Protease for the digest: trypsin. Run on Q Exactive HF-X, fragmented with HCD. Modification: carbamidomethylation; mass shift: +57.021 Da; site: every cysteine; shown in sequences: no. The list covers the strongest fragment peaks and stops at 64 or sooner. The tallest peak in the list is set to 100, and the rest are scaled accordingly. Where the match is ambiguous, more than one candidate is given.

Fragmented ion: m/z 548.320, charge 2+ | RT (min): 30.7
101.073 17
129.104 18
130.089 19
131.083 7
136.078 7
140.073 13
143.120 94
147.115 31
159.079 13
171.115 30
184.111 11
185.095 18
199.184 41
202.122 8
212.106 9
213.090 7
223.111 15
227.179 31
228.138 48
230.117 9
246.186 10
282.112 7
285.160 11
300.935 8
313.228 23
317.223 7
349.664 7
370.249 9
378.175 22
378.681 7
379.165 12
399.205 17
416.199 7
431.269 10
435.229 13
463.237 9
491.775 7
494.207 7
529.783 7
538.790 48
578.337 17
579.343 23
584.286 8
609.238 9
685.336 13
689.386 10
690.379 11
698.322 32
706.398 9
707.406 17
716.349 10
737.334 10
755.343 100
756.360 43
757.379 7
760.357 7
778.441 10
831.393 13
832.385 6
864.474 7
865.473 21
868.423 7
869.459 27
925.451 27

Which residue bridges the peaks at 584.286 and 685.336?
Delta = 101.050; match: threonine (T) (residue mass 101.048).

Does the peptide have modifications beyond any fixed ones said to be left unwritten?
Negative.

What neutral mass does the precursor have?
1094.625 Da, where the mass equals 2 times (m/z − 1.00728).

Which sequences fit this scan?
LLIATHNEGK [99%]

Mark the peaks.
- 129.104: y1-18
- 130.089: y1-17
- 147.115: y1
- 199.184: a2
- 227.179: b2
- 435.229: y8^2
- 491.775: y9^2
- 584.286: y5
- 685.336: y6
- 869.459: y8
Looks chimeric with: GLGIGPSDHDK (2+), giving b2 171.115, b3 228.138, y3 399.205, y6 698.322, y7 755.343, y8 868.423, y9 925.451